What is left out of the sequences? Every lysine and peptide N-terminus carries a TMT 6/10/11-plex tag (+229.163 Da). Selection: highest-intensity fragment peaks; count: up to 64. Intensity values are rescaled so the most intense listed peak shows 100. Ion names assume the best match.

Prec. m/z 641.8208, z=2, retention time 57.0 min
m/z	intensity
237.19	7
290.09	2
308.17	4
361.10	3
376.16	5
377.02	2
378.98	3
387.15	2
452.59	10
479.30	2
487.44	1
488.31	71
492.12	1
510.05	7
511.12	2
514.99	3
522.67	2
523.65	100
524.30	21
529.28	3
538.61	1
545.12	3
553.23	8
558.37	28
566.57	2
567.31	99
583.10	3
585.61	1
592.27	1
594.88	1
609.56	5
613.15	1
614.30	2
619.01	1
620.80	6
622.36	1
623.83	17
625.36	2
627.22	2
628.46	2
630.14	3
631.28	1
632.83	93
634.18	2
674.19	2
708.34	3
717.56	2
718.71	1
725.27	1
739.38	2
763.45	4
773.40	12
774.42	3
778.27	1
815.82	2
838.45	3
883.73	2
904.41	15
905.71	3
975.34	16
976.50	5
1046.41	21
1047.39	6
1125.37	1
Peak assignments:
237.19 → y2
308.17 → y3
378.98 → y4
510.05 → y5
838.45 → y8
674.19 → b4
773.40 → b5
904.41 → b6
975.34 → b7
1046.41 → b8
290.09 → y3-H2O
361.10 → y4-H2O
529.28 → b3-NH3
632.83 → parent-H2O++
511.12 → y5 iso1
774.42 → b5 iso1
976.50 → b7 iso1
1047.39 → b8 iso1
Plausible peptides:
* QSTQVMAASM 99%
Formula: C49[13C]4H92N13[15N]O18S2 | Share of listed intensity explained: 32% | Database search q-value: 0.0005 | Protein match: Protein TFG (TFG, Q92734) | Species: Homo sapiens | Cleavage: one end was not made by the enzyme

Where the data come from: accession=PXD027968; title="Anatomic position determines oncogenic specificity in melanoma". This sample is of Homo sapiens origin. Sample conditions: strain: WM3918; material: melanoma cells; genotype: CRKL overexpression; extract: anti-V5 immunoprecipitation; multiplexed groups: V5-tagged CRKL bait (6 replicates) and untagged CRKL control (5 replicates). Protein digestion was performed with trypsin. Fragmentation: CID; instrument: Orbitrap Fusion Lumos. Fragments were measured at unit resolution, so match them within 0.5 m/z.